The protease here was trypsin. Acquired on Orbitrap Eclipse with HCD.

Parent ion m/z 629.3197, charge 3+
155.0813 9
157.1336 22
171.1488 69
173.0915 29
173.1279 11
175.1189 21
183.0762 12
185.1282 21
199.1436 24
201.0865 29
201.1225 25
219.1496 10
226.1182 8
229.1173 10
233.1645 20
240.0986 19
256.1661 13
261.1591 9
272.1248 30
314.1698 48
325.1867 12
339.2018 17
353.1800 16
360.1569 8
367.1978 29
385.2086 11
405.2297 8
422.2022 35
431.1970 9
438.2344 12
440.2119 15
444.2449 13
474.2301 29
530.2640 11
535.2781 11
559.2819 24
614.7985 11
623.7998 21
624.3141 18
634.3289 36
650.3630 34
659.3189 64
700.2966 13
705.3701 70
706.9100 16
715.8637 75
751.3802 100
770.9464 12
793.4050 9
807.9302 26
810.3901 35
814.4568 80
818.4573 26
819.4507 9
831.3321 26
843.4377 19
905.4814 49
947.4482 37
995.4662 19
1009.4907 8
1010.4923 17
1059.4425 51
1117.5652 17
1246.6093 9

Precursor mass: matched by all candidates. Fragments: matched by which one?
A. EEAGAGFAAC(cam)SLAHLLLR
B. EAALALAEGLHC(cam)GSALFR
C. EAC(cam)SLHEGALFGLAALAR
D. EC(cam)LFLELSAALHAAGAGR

Result: B, EAALALAEGLHC(cam)GSALFR.

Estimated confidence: near certain, 99%
Ions assigned: 751.3802 y(14)^2+, 715.8637 y(13)^2+, 659.3189 y(12)^2+, 314.1698 int LAE, 947.4482 y(8), 810.3901 y(7), 650.3630 y(6), 272.1248 b(3), 201.0865 b(2), 173.0915 a(2), 367.1978 b(4)-H2O, 474.2301 y(8)^2+, 807.9302 y(15)^2+, 559.2819 y(10)^2+, 157.1336 int AL-CO, 185.1282 int AL, 623.7998 y(11)^2+, 175.1189 y(1), 233.1645 int LF-CO, 843.4377 y(16)^2+, 1117.5652 y(10), 256.1661 int AAL, 183.0762 b(2)-H2O, 438.2344 b(5)-H2O, 385.2086 b(4), 614.7985 y(11)-H2O^2+, 261.1591 int LF, 1246.6093 y(11)